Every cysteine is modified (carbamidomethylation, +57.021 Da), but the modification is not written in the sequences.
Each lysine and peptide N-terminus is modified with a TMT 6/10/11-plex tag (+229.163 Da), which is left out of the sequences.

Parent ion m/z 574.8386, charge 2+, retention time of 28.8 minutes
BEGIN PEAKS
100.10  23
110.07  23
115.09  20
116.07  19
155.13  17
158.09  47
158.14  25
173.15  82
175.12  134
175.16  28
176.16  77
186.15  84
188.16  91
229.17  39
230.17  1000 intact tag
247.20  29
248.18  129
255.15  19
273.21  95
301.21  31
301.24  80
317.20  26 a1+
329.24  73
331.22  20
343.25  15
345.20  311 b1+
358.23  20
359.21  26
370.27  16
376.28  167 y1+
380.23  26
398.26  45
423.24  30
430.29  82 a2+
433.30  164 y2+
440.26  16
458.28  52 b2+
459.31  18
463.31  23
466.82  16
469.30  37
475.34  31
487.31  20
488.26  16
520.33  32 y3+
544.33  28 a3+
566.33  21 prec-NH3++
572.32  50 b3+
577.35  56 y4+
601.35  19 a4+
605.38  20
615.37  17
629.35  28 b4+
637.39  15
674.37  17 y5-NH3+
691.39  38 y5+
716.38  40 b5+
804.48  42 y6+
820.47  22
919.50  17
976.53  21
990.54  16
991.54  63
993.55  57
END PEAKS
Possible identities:
#1 DINGSGK, 99%
Molecular formula: C43[13C]8H87N11[15N]2O16; Theoretical neutral mass: 1147.6603 Da; Mass error: +2.1 ppm; Share of listed intensity explained: 55%; Bond coverage: 6 of 6; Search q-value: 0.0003; Neutral mass: 1147.663 Da

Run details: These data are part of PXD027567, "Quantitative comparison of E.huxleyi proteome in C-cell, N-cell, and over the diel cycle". organism=Emiliania huxleyi. Cells sonicated in SDS buffer, FASP/on-filter tryptic digest, TMT labelling, C18 desalting; nanoLC (EASY-nLC 1000, C18, 4 h gradient) on Q Exactive HF. Proteins were proteolysed with trypsin. The instrument in this experiment was Q Exactive HF; ions were fragmented by HCD.